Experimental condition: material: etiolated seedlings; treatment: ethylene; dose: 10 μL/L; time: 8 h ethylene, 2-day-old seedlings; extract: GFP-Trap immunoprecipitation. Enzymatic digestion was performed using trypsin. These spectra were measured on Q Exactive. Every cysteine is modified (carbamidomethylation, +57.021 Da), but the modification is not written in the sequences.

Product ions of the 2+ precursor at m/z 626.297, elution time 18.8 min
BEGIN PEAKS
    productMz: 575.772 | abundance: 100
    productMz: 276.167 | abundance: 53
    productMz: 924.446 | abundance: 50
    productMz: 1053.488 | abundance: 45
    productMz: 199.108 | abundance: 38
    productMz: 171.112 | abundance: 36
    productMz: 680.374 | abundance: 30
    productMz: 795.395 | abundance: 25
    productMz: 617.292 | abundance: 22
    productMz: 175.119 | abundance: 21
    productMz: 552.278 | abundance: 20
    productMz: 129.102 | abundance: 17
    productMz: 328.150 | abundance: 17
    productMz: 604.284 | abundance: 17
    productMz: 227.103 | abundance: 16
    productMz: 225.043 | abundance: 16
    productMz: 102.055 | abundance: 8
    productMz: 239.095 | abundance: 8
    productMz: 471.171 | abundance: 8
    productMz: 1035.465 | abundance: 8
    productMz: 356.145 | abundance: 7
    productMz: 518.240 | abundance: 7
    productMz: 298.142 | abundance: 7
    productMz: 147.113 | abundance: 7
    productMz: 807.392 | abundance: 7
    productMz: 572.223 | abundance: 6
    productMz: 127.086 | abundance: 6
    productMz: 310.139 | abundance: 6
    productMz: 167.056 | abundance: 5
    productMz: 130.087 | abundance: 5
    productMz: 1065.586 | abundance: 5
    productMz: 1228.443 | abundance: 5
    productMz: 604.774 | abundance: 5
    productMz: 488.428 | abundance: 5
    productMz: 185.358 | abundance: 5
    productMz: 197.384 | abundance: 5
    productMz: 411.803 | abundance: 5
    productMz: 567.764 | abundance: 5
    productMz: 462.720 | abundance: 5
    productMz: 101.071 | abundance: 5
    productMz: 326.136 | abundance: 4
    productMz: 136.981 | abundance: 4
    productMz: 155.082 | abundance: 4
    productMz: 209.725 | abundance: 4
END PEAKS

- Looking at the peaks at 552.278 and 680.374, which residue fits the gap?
  They sit 128.096 apart, and that matches lysine (K) (residue mass 128.095).

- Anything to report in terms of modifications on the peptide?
  The answer is no.

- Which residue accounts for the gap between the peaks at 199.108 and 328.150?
  The peaks are 129.042 apart, matching glutamate (E) with residue mass 129.043.

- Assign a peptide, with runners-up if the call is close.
  TPEEDKFETR
Match probability: 99%

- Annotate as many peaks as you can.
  [(175.119, "y1"), (276.167, "y2"), (552.278, "y4"), (680.374, "y5"), (795.395, "y6"), (924.446, "y7"), (462.720, "y7^2"), (1053.488, "y8"), (575.772, "y9^2"), (199.108, "b2"), (328.150, "b3"), (572.223, "b5"), (1035.465, "y8-H2O"), (518.240, "y8-H2O^2"), (310.139, "b3-H2O"), (171.112, "a2"), (617.292, "precursor-H2O^2"), (227.103, "int PE"), (356.145, "int PEE"), (471.171, "int PEED"), (102.055, "Imm-E")]

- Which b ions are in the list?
  b2, b3 and b5.